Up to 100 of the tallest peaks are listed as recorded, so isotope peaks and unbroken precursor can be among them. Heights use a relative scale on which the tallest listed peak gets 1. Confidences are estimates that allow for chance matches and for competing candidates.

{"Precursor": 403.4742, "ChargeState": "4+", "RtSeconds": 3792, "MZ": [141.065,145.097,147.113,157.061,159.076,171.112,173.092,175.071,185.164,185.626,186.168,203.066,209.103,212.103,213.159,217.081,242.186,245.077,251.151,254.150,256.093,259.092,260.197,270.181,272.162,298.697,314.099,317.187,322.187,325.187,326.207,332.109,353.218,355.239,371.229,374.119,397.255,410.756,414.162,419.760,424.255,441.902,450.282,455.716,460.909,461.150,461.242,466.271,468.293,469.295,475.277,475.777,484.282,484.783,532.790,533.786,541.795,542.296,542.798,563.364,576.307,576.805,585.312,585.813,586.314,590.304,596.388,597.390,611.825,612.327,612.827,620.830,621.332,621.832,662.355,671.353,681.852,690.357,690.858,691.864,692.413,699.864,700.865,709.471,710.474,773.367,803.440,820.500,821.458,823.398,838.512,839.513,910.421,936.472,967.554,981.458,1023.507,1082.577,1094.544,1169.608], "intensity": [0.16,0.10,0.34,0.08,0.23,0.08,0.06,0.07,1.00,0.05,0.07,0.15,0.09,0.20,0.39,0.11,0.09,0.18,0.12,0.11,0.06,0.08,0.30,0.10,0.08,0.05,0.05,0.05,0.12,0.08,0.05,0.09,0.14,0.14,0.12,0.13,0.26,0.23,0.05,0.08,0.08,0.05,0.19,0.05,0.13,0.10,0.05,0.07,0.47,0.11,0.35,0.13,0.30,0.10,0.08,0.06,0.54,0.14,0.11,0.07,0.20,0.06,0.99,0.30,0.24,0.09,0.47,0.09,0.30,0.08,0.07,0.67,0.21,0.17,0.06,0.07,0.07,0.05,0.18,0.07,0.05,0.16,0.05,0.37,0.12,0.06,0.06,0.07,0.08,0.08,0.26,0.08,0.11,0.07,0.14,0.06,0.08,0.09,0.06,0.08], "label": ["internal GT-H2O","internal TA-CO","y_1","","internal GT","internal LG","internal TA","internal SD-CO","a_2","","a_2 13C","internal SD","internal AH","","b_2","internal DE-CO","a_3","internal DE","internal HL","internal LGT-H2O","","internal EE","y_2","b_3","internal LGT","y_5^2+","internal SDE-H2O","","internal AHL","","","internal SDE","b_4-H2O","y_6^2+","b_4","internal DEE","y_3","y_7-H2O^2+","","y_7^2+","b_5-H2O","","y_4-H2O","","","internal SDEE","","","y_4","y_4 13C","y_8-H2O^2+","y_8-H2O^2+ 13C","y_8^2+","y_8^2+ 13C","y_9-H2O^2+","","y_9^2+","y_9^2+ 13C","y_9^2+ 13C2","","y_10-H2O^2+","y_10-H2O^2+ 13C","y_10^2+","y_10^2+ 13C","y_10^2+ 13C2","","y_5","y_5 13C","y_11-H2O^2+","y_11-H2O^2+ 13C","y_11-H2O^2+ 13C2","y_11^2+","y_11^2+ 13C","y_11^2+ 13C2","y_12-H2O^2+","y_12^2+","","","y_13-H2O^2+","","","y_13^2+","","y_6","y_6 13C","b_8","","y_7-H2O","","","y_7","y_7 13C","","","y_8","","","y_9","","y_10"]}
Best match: VLGTASDEELKAHLK
Estimated probability: 0.99
Lower-ranked matches: nothing close
Backbone bonds with an ion: 13 of 14
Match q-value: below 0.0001
Order taken from the database: V1-L2

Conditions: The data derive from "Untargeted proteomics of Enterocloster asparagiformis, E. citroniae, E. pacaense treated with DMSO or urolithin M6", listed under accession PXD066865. Sample conditions: material: cell lysate; treatment: vehicle (DMSO); time: 4 h. Digestion enzyme: trypsin. Data were collected on Orbitrap Fusion.